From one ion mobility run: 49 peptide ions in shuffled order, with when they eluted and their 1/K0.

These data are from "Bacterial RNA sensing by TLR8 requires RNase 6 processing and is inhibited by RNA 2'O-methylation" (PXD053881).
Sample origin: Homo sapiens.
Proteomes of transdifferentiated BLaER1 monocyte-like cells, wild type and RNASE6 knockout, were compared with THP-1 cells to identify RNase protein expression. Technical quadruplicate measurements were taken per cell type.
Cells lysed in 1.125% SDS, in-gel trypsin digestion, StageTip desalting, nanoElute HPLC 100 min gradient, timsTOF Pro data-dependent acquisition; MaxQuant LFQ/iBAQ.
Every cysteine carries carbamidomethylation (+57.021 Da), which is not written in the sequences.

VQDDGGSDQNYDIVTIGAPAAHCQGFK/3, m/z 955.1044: 60.0 min, 1/K0 1.013
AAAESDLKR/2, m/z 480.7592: 4.3 min, 1/K0 0.824
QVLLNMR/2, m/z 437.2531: 32.5 min, 1/K0 0.807
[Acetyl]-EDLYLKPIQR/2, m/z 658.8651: 50.4 min, 1/K0 0.954
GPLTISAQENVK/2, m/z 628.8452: 32.4 min, 1/K0 0.944
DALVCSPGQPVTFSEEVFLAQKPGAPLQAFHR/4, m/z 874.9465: 83.9 min, 1/K0 1.075
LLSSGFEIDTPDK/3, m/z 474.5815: 64.9 min, 1/K0 0.762
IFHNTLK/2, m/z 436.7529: 9.1 min, 1/K0 0.807
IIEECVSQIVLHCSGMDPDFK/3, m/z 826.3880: 77.9 min, 1/K0 0.979
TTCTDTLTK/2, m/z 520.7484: 8.1 min, 1/K0 0.840
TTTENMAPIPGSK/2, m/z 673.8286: 26.5 min, 1/K0 0.937
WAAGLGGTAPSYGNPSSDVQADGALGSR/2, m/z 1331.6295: 65.2 min, 1/K0 1.330
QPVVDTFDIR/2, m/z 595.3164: 53.7 min, 1/K0 0.910
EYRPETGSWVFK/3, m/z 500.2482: 47.5 min, 1/K0 0.767
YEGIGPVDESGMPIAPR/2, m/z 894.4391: 65.0 min, 1/K0 1.053
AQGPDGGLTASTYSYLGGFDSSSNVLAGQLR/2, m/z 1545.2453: 85.0 min, 1/K0 1.447
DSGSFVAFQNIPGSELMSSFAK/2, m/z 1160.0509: 90.4 min, 1/K0 1.256
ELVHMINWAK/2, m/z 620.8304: 53.5 min, 1/K0 0.924
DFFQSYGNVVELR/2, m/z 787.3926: 79.5 min, 1/K0 1.049
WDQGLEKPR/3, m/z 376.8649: 14.6 min, 1/K0 0.729
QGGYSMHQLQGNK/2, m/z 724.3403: 12.7 min, 1/K0 0.958
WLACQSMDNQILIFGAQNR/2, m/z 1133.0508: 82.3 min, 1/K0 1.232
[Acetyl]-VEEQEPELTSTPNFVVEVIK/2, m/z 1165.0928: 86.7 min, 1/K0 1.240
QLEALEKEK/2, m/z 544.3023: 10.7 min, 1/K0 0.901
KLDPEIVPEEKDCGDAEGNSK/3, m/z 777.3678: 26.5 min, 1/K0 0.945
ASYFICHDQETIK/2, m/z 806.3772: 32.1 min, 1/K0 1.076
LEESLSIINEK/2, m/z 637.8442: 50.6 min, 1/K0 0.945
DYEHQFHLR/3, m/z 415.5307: 26.4 min, 1/K0 0.721
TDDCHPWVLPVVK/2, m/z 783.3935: 62.0 min, 1/K0 1.027
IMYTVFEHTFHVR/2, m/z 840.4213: 62.1 min, 1/K0 1.133
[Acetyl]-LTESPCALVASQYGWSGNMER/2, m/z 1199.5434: 82.0 min, 1/K0 1.251
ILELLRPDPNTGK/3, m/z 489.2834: 49.3 min, 1/K0 0.801
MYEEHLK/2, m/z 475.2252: 8.5 min, 1/K0 0.836
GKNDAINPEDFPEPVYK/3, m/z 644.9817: 55.1 min, 1/K0 0.874
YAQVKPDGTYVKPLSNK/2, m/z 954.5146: 25.8 min, 1/K0 1.132
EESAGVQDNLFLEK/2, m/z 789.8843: 54.8 min, 1/K0 1.024
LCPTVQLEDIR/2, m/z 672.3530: 55.6 min, 1/K0 0.948
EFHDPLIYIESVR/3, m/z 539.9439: 75.4 min, 1/K0 0.804
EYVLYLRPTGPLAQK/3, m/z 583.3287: 62.7 min, 1/K0 0.841
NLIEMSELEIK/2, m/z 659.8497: 72.9 min, 1/K0 0.966
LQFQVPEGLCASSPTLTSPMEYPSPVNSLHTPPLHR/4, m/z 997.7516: 82.6 min, 1/K0 1.075
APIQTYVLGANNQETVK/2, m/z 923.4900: 51.8 min, 1/K0 1.095
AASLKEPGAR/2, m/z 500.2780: 6.9 min, 1/K0 0.813
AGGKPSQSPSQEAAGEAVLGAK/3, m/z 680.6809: 24.8 min, 1/K0 0.887
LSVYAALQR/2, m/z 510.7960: 47.5 min, 1/K0 0.864
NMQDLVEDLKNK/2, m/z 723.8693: 55.6 min, 1/K0 1.027
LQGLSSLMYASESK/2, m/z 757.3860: 64.4 min, 1/K0 1.028
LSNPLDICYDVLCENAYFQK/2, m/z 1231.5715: 87.1 min, 1/K0 1.333
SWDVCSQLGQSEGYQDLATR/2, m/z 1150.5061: 68.5 min, 1/K0 1.236